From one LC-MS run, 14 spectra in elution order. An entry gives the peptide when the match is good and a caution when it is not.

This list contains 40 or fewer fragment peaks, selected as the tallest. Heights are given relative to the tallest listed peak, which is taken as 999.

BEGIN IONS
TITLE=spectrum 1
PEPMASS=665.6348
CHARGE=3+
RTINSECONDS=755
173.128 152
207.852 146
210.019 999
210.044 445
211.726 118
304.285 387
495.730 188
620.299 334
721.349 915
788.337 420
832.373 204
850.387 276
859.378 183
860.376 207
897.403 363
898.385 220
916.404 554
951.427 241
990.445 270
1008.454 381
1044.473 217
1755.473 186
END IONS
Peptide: KGEETDAGAGAGTETSEQTR - highly likely, 90%
Assigned peaks: y5 620.299, y6 721.349, y7 850.387, y8 951.427, y9 1008.454, b8 788.337, b9 859.378, b10 916.404, b12 1044.473, b18(2+) 860.376, y7-H2O 832.373, y9-H2O 990.445, y9-H2O(2+) 495.730, b10-H2O 898.385

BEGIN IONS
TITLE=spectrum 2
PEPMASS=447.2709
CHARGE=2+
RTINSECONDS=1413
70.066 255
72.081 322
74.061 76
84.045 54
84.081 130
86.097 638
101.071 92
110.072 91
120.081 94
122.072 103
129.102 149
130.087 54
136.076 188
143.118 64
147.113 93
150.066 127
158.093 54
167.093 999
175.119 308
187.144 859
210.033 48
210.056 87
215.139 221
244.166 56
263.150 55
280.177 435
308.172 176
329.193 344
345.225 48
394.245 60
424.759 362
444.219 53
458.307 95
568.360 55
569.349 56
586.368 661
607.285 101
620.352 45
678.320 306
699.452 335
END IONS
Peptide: LGHAGLLGR - almost certain, 98%
Assigned peaks: y1 175.119, y3 345.225, y4 458.307, y6 586.368, b3 308.172, y1-NH3 158.093, a2 143.118, a3 280.177, imm. L/I 86.097, imm. H 110.072

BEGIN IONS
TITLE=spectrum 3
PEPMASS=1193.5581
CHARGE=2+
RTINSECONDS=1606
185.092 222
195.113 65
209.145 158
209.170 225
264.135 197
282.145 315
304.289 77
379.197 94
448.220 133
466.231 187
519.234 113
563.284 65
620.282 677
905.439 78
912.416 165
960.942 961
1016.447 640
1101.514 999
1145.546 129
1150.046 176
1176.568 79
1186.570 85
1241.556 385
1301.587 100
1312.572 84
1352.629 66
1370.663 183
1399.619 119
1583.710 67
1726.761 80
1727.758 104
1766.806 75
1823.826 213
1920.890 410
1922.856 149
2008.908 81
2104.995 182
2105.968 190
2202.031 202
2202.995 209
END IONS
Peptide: SPPPSPPPTESAPGAPPSDTPSC[Carbamidomethyl]R - almost certain, 99%
Assigned peaks: y4 519.234, y5 620.282, y9 1016.447, y12 1241.556, y14 1399.619, y17 1726.761, y18 1823.826, y18(2+) 912.416, y19 1920.890, y19(2+) 960.942, y22 2202.031, y22(2+) 1101.514, y23(2+) 1150.046, b2 185.092, b3 282.145, b4 379.197, b5 466.231, b6 563.284, b12 1145.546, b15 1370.663, b19 1766.806, b3-H2O 264.135, b5-H2O 448.220, PP internal 195.113, y17 M+1 1727.758

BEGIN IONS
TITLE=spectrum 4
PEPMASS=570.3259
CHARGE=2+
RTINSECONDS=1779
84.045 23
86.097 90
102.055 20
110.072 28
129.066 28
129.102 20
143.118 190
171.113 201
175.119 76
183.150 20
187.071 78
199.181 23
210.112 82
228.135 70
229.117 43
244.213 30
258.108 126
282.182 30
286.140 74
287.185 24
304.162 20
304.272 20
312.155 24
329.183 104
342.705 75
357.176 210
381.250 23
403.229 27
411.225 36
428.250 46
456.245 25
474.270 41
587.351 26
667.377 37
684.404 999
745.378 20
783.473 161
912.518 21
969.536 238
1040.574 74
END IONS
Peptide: VAGEVPLAVER - almost certain, 99%
Assigned peaks: y1 175.119, y2 304.162, y3 403.229, y4 474.270, y5 587.351, y6 684.404, y6(2+) 342.705, y7 783.473, y8 912.518, y9 969.536, y10 1040.574, b2 171.113, b3 228.135, b4 357.176, b5 456.245, y6-NH3 667.377, a2 143.118, a4 329.183, a5 428.250, AG internal 129.066, GE internal 187.071, EV internal 229.117, AGE internal 258.108, PLA internal 282.182, GEV internal 286.140, VPLA internal 381.250, imm. E-H2O 84.045, imm. L/I 86.097, imm. E 102.055

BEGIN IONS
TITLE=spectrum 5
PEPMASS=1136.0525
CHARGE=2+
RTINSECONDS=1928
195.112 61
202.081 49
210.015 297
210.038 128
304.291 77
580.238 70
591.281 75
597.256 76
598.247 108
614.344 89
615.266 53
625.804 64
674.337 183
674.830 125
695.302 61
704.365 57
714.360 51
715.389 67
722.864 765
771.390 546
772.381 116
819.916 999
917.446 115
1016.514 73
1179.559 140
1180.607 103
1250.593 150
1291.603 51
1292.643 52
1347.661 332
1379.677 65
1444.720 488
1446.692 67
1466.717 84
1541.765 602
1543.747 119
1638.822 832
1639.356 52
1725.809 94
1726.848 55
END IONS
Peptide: IGSSNSSPPPPPSQSFLNQSSR - highly likely, 90%
Assigned peaks: y5 591.281, y6 704.365, y11 1250.593, y11(2+) 625.804, y12 1347.661, y12(2+) 674.337, y13 1444.720, y13(2+) 722.864, y14 1541.765, y14(2+) 771.390, y15 1638.822, y15(2+) 819.916, y13-NH3(2+) 714.360, b7-H2O 615.266, PP internal 195.112, SN internal 202.081

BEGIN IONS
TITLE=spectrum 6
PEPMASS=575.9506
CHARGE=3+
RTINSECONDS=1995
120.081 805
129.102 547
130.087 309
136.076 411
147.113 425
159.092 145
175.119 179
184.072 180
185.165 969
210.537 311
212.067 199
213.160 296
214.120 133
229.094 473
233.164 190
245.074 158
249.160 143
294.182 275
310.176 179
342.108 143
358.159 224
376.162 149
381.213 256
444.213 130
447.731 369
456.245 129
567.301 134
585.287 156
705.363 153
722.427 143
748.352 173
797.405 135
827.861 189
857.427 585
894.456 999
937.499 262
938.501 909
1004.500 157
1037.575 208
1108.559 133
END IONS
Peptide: NNFLEDVPTEKEYK - almost certain, 99%
Assigned peaks: y1 147.113, y2 310.176, y6 797.405, y7 894.456, y7(2+) 447.731, y9 1108.559, b2 229.094, b3 376.162, y1-H2O 129.102, y1-NH3 130.087, b2-NH3 212.067, LED internal 358.159, PTEK internal 456.245, PTEKE internal 585.287, PTEKEY internal 748.352, imm. F 120.081, imm. Y 136.076

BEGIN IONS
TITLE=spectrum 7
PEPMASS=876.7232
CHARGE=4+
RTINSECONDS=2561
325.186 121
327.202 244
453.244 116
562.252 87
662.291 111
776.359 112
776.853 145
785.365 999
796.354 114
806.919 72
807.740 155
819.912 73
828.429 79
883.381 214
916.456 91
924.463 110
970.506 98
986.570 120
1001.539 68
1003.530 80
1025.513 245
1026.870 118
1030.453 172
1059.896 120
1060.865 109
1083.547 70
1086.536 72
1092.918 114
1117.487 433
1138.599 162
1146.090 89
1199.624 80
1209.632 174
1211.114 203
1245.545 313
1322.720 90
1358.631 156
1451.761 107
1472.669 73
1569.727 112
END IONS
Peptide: NIVVAVGGRPHIPEEVEGAKELAITSDDIFSLK - highly likely, 90%
Assigned peaks: y8 924.463, y9 1025.513, y10 1138.599, y11 1209.632, y12 1322.720, y13 1451.761, y21(2+) 1146.090, y29(3+) 1026.870, y30(3+) 1059.896, y31(3+) 1092.918, b3 327.202
Another precursor seems to contribute: ALPNLQSFSSFGSGEGR [z=2] - y8 796.354, y10 1030.453, y11 1117.487, y12 1245.545, y13 1358.631, y14 1472.669, y15 1569.727

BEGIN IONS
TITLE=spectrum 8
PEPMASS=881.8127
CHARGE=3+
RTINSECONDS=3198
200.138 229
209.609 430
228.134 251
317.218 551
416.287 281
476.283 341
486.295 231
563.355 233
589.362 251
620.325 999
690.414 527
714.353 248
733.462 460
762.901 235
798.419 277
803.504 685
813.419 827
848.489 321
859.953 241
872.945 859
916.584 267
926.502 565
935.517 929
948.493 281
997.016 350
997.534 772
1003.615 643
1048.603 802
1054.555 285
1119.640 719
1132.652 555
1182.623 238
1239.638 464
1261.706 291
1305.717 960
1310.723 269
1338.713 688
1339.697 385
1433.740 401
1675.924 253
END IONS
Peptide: RGGAVESGVLAGQGVWALSDGLFVGLK - almost certain, 99%
Assigned peaks: y3 317.218, y4 416.287, y5 563.355, y7 733.462, y8 848.489, y9 935.517, y10 1048.603, y11 1119.640, y12 1305.717, b8 714.353, b9 813.419, b10 926.502, b11 997.534, b12 1054.555, b13 1182.623, b14 1239.638, b14(2+) 620.325, b15 1338.713, b16(2+) 762.901, b17(2+) 798.419, a15 1310.723, GAV internal 228.134

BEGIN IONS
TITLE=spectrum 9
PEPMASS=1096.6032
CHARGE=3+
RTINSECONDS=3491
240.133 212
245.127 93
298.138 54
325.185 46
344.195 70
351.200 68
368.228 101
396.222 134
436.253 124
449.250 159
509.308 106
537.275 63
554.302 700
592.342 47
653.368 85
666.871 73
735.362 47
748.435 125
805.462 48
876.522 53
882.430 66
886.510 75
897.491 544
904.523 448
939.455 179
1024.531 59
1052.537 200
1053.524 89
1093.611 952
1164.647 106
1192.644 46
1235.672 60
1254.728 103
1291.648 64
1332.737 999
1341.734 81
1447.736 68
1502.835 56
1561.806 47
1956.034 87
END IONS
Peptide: GGPLAPVGVGVPGPVSPEAFGLPAAPVPFVPPAGGR - highly likely, 90%
Assigned peaks: y6 554.302, y7 653.368, y9 897.491, y9(2+) 449.250, y11 1093.611, y12 1164.647, y13 1235.672, y14 1332.737, y14(2+) 666.871, y16 1502.835, y25(2+) 1192.644, b4 325.185, b5 396.222, b7 592.342, b9 748.435, b10 805.462, b11 904.523, b15 1254.728, b16 1341.734, b22 1956.034, y6-NH3 537.275, b11-H2O 886.510, a5 368.228, a11 876.522, PAA internal 240.133, PF internal 245.127, PEA internal 298.138, VPF internal 344.195, VPGP internal 351.200, PAAPV internal 436.253, PVGVGV internal 509.308

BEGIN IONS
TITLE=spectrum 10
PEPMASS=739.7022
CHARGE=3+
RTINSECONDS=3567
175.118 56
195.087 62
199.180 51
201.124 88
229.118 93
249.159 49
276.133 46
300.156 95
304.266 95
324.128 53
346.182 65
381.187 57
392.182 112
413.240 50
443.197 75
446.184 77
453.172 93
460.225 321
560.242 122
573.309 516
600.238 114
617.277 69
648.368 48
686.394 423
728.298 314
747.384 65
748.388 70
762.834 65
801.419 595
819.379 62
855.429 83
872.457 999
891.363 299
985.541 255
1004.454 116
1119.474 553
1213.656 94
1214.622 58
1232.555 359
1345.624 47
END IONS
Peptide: GHEEFQYLDLIADIINNGR - almost certain, 99%
Assigned peaks: y1 175.118, y3 346.182, y4 460.225, y5 573.309, y6 686.394, y7 801.419, y8 872.457, y9 985.541, y11 1213.656, b2 195.087, b3 324.128, b4 453.172, b5 600.238, b6 728.298, b7 891.363, b7(2+) 446.184, b8 1004.454, b9 1119.474, b9(2+) 560.242, b10 1232.555, y4-NH3 443.197, y8-NH3 855.429, LD-CO internal 201.124, LD internal 229.118, FQ internal 276.133, IAD internal 300.156, YLD internal 392.182, DLIA internal 413.240

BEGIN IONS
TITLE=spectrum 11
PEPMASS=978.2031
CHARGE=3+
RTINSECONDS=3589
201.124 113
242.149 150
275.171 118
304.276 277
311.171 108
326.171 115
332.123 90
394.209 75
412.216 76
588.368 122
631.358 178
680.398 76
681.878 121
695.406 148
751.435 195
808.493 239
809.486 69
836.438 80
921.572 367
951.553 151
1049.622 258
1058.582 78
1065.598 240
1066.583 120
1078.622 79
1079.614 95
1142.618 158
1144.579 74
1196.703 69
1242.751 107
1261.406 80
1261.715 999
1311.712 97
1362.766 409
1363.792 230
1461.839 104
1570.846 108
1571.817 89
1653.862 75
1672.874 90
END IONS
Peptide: KPEVLQLLQFDC[Carbamidomethyl]VTPVNTVYSLLAGK - almost certain, 99%
Assigned peaks: y3 275.171, y6 588.368, y7 751.435, y9 951.553, y10 1065.598, y12 1261.715, y12(2+) 631.358, y13 1362.766, y13(2+) 681.878, y14 1461.839, b6 695.406, b7 808.493, b8 921.572, b9 1049.622, b10 1196.703, b11 1311.712, b13 1570.846, b14(2+) 836.438, b14-H2O 1653.862, VT internal 201.124, LQ internal 242.149, PVN internal 311.171, PEV internal 326.171, TPVN internal 412.216, PEVLQL internal 680.398

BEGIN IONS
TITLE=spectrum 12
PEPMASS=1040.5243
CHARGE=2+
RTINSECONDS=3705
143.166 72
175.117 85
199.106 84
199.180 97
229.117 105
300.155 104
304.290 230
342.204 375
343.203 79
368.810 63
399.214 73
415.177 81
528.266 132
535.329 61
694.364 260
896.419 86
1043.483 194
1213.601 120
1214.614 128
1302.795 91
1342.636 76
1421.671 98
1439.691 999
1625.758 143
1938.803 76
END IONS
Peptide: LLDLGEPEGLFSDFSWVR - almost certain, 98%
Assigned peaks: y1 175.117, y5 694.364, y7 896.419, y8 1043.483, y10 1213.601, y11 1342.636, y12 1439.691, y14 1625.758, b3 342.204, y12-H2O 1421.671, a2 199.180, LD internal 229.117, LGE internal 300.155, DLGE internal 415.177, y10 M+1 1214.614

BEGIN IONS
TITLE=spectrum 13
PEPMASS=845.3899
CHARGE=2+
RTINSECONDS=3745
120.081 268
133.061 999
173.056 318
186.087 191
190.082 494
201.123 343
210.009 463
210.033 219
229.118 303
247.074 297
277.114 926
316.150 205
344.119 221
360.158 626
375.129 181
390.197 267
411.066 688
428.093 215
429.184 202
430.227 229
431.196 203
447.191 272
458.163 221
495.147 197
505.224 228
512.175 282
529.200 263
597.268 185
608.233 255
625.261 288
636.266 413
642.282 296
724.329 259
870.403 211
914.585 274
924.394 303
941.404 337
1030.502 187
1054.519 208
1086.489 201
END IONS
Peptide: ANNNDIVEAIMDLSGN - almost certain, 99%
Assigned peaks: y1 133.061, y2 190.082, y3 277.114, y4 390.197, y5 505.224, y6 636.266, b2 186.087, b5 529.200, b6 642.282, b8 870.403, b10 1054.519, y2-NH3 173.056, b5-NH3 512.175, b6-NH3 625.261, b7-NH3 724.329, LS internal 201.123, DI internal 229.118, MD internal 247.074, DLS internal 316.150, NND internal 344.119, IMD internal 360.158, AIMD internal 431.196, MDLS internal 447.191, NNND internal 458.163

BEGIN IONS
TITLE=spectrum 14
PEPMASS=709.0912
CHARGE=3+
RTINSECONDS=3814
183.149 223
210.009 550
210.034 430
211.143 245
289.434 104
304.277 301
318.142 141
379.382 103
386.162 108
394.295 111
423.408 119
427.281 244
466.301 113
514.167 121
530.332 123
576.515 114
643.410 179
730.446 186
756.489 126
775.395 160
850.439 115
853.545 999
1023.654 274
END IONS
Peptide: TSFSTGLVPLVGLPLLAAAGLK - about even, 60%; or another sequence or form - about even, 40%
Assigned peaks: y6 530.332, y7 643.410, y8 756.489, y9 853.545, y9(2+) 427.281, y11 1023.654, b3-H2O 318.142, b8-H2O 775.395, PL-CO internal 183.149, PL internal 211.143, PLLAA internal 466.301

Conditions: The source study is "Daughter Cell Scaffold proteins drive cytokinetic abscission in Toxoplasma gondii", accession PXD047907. Organism: Toxoplasma gondii GT1. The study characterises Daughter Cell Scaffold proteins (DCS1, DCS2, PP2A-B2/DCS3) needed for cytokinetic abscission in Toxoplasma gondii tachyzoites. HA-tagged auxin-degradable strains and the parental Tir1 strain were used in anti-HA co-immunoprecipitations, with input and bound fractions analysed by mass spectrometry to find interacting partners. The sample: material: tachyzoites. Digest: trypsin. The spectra were recorded on Q Exactive.